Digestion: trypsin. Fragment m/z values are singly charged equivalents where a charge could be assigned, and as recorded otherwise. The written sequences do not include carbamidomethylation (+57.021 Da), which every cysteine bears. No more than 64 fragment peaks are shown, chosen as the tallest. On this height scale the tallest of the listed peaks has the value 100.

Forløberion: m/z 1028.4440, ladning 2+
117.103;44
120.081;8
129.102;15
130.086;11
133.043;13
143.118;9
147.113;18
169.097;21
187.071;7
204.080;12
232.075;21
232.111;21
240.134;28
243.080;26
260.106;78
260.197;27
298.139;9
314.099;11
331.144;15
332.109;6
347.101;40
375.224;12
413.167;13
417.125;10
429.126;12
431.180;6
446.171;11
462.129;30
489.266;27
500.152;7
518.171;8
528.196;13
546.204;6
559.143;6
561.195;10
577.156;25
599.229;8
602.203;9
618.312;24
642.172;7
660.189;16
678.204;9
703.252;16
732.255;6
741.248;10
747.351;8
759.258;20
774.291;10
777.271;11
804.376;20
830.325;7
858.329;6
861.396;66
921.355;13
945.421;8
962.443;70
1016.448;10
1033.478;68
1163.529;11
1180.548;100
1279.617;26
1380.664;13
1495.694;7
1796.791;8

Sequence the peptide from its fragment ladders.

With m/z 1028.4440 and charge 2+, the precursor has a neutral mass of 2054.873 Da.

y series, C-terminal residue first, counted from water plus a proton (19.018):
y1 147.113: +128.095 = K
y2 260.197: +113.084 = L/I
y3 375.224: +115.027 = D
y4 489.266: +114.042 = N
y5 618.312: +129.046 = E
y6 747.351: +129.039 = E
y7 804.376: +57.025 = G
y8 861.396: +57.020 = G
y9 962.443: +101.047 = T
y10 1033.478: +71.035 = A
y11 1180.548: +147.070 = F
y12 1279.617: +99.069 = V
y13 1380.664: +101.047 = T
y14 1495.694: +115.030 = D
y 1796.791: +301.097 = a gap that fits D + W (order open)
MH+ - last y ion: 259.09 = a gap that fits C(+57.02) + V, or M + Q (order open)

The b series goes from the N-terminus, and its starting value is a proton (1.007):
b2 260.106: +259.099 = a gap that fits C(+57.02) + V, or M + Q (order open)
b3 331.144: +71.038 = A
b4 446.171: +115.027 = D
b5 561.195: +115.024 = D
b7 777.271: +216.076 = a gap that fits D + T, or E + S (order open)

These singly charged ions give only part of the sequence: [259.099 Da]ADDDTVFATGGEENDLK. Read L as L or I.

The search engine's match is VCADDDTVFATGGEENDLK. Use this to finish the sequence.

259.099 Da is VC[+57.0215], whose residues add up to 259.099.
Whole peptide: calculated 2054.874 Da, measured 2054.873.

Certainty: 99%
Ion assignments: 1180.548 y11 | 260.106 b2 | 962.443 y9 | 1033.478 y10 | 861.396 y8 | 347.101 internal CAD | 462.129 internal CADD | 489.266 y4 | 260.197 y2 | 1279.617 y12 | 618.312 y5 | 232.111 a2 | 232.075 internal CA | 804.376 y7 | 759.258 b7-18 | 147.113 y1 | 331.144 b3 | 129.102 y1-18 | 133.043 immonium C(cam) | 1380.664 y13 | 375.224 y3 | 204.080 internal CA-28 | 777.271 b7 | 314.099 internal DDT-18 | 1163.529 y11-17 | 130.086 y1-17 | 446.171 b4 | 417.125 internal ADDD | 561.195 b5 | 1016.448 y10-17 | 945.421 y9-17 | 747.351 y6 | 1796.791 y17 | 120.081 immonium F | 187.071 internal AD | 1495.694 y14 | 858.329 b8-18 | 332.109 internal DDT | 431.180 internal DDTV